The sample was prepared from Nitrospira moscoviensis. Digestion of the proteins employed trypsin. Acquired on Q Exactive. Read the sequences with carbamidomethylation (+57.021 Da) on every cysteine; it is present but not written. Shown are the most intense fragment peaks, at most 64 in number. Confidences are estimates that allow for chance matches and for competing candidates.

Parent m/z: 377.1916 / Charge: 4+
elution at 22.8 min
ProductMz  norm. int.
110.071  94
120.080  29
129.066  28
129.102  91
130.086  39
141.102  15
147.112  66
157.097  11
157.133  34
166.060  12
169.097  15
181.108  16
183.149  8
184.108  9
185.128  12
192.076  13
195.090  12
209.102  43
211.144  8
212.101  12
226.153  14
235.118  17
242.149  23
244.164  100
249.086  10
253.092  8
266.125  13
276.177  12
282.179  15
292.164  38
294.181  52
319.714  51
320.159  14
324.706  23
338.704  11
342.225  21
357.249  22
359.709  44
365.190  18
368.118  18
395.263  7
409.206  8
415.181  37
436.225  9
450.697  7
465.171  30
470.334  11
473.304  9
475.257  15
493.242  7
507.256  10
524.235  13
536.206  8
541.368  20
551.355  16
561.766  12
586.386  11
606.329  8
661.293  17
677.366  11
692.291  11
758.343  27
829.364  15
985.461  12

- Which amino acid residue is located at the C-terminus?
  The residue is lysine (K).

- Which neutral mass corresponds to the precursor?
  First m/z − 1.00728, then × 4: 1504.737 Da.

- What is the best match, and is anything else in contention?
  1. AGAIAHGVAPHDDFK - 99%

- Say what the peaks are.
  {"147.11": "y1", "294.18": "y2", "409.21": "y3", "524.24": "y4", "661.29": "y5", "758.34": "y6", "985.46": "y9", "493.24": "y9^2", "561.77": "y10^2", "436.23": "y12^3", "129.07": "b2", "677.37": "b8", "129.10": "y1-H2O", "130.09": "y1-NH3", "242.15": "internal GAI", "266.13": "internal AHG", "365.19": "internal AHGV", "368.12": "internal HDD", "465.17": "internal PHDD", "110.07": "H immonium", "120.08": "F immonium"}

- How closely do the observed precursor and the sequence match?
  The calculated m/z comes out at 377.1928, for an error of -3.3 ppm.

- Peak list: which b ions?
  b2 and b8.

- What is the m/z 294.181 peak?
  Peak m/z 294.181 -> y2: the last 2 residues (FK), charge 1+.